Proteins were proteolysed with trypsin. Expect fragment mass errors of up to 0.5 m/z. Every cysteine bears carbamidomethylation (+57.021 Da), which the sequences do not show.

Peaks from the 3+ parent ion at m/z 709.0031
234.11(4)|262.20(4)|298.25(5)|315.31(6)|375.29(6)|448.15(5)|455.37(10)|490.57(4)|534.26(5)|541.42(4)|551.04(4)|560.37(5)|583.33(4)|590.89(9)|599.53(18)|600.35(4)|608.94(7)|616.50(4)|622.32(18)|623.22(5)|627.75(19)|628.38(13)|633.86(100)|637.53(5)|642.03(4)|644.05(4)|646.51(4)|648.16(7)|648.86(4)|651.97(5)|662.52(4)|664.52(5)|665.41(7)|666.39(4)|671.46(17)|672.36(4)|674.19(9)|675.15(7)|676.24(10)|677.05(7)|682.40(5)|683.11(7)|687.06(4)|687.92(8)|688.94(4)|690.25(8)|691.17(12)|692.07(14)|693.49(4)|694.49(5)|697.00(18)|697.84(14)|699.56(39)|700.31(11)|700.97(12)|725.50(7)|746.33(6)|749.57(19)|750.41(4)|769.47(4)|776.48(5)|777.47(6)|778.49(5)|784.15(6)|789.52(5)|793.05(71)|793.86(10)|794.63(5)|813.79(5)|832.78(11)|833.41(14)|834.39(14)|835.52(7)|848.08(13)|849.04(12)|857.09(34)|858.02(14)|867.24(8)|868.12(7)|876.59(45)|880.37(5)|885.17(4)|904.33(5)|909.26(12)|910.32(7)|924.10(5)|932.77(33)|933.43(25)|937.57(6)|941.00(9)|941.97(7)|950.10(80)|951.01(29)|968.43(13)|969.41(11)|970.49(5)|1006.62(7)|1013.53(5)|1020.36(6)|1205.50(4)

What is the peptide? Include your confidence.
ILWQSSDDLSAPGQDHEAR (prob. 0.99)

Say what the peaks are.
y3+ (375.29), y8+ (909.26), y8++ (455.37), y10++ (534.26), y11++ (590.89), y14++ (749.57), y15++ (793.05), y16++ (857.09), y17++ (950.10), y17+++ (633.86), y18++ (1006.62), y18+++ (671.46), b4+ (541.42), b5+ (628.38), y13-H2O++ (697.00), y16-H2O++ (848.08), y8+ iso1 (910.32)

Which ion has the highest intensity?
m/z 633.86 = y17+++; the last 17 residues (WQSSDDLSAPGQDHEAR), charge 3+.

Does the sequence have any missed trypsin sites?
No site was missed.